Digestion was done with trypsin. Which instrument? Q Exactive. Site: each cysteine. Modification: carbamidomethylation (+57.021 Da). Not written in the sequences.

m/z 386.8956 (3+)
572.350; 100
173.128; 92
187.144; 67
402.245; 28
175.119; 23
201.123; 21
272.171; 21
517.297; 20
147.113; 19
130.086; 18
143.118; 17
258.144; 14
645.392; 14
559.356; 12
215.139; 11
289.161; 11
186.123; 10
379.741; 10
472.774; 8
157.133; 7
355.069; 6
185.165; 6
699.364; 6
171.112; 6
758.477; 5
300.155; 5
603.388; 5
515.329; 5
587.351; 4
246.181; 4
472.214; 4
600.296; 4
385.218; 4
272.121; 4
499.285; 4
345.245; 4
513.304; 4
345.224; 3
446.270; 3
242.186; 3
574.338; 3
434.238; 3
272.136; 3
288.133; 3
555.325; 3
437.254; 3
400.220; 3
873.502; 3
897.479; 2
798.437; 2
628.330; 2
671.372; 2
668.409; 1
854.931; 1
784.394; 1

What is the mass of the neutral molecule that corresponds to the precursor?
The m/z less the proton mass (1.00728), all multiplied by 3, is 1157.665 Da.

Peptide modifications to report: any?
No, none to report.

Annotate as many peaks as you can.
  130.09 y1-NH3
  147.11 y1
  173.13 y3++
  186.12 internal KG
  187.14 a2
  215.14 b2
  242.19 internal LK
  246.18 y2
  300.16 internal LAD
  345.25 y3
  379.74 y7++
  400.22 internal KGDV
  437.25 y8++
  472.77 y9++
  499.29 y5-H2O
  517.30 y5
  645.39 y6
  758.48 y7
  873.50 y8

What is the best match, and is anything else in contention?
* TLADLKGDVVK, 0.99

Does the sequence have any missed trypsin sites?
After K6; 1 in total.